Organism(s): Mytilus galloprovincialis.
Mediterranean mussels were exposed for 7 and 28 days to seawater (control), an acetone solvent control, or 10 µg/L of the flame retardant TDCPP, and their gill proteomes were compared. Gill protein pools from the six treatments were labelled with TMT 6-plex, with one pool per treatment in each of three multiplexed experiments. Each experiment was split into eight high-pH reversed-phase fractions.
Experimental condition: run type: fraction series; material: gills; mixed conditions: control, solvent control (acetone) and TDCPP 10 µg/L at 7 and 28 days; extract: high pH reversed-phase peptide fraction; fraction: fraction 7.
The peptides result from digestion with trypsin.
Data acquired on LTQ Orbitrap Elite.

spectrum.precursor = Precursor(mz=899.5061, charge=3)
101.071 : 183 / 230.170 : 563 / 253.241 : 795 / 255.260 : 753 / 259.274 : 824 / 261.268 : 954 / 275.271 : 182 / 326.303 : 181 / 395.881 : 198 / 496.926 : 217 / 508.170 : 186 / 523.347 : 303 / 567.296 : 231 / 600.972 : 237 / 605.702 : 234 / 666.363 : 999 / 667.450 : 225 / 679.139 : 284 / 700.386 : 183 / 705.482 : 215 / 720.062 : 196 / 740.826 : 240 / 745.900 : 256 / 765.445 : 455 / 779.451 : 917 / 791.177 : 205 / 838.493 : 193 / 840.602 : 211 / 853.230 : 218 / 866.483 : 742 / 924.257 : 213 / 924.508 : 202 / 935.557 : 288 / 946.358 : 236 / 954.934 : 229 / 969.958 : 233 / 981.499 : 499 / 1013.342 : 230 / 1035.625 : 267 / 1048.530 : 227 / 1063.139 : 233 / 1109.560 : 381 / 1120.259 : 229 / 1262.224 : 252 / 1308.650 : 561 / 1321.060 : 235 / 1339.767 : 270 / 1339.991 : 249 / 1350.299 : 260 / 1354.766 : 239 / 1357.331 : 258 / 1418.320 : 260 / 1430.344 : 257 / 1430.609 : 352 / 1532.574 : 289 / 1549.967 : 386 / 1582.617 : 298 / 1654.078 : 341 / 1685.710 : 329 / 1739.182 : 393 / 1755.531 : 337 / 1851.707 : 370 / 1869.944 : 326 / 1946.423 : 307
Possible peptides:
  [+229.1629]-SSYVLSDQQAIVLQAVNQFK[+229.1629]	99%
Mods: a TMT 6/10/11-plex tag on the N-terminus and a TMT 6/10/11-plex tag on K20; Monoisotopic mass: 2695.4951 Da; Precursor error: +0.5 ppm; Matched intensity: 28%; Cleavages seen: 10 of 19; Observed mass: 2695.496 Da; Residues the ladder does not order: S1-Y3, Q9-A10, I11-Q14, A15-V16, N17-Q18, F19-K20
Fragment ions: 101.071 is imm(Q), 230.170 is intact tag, 523.347 is y2, 567.296 is b3, 666.363 is b4, 765.445 is y4, 779.451 is b5, 866.483 is b6, 935.557 is y6, 981.499 is b7, 1109.560 is b8, 1308.650 is b10